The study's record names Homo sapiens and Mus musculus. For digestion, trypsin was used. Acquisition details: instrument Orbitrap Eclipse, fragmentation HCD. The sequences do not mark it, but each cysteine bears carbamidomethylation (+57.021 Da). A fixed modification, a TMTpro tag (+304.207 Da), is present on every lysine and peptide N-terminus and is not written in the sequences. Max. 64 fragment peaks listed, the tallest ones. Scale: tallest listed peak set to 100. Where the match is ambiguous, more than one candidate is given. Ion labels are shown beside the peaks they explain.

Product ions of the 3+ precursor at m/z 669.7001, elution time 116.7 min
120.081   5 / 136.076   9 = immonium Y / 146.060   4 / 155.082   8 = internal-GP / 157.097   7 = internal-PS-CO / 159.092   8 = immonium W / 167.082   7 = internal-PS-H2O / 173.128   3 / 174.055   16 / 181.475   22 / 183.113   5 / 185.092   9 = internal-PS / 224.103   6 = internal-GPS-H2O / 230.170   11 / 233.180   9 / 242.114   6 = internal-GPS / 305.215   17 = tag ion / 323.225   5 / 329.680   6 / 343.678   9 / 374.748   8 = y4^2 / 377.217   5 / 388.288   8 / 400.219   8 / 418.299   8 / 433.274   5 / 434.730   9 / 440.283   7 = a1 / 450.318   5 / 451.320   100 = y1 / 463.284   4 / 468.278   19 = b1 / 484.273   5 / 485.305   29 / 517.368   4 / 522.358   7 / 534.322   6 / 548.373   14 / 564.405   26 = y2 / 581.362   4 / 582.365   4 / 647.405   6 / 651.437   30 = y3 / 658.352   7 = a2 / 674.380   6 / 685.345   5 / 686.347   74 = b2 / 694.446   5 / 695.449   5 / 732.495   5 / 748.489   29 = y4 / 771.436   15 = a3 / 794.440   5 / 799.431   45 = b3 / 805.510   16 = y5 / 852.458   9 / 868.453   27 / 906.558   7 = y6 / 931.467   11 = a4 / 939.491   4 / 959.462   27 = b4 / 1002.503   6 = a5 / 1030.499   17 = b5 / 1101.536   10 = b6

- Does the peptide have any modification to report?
  Yes, dioxidation on W2.

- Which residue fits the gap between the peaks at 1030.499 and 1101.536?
  The peaks are 71.037 apart, matching alanine (A) with residue mass 71.037.

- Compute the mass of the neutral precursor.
  With 1.00728 as the proton mass, (m/z − 1.00728) × 3 = 2006.078 Da.

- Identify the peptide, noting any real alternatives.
  YW(+31.99)LCAATGPSIK, 0.90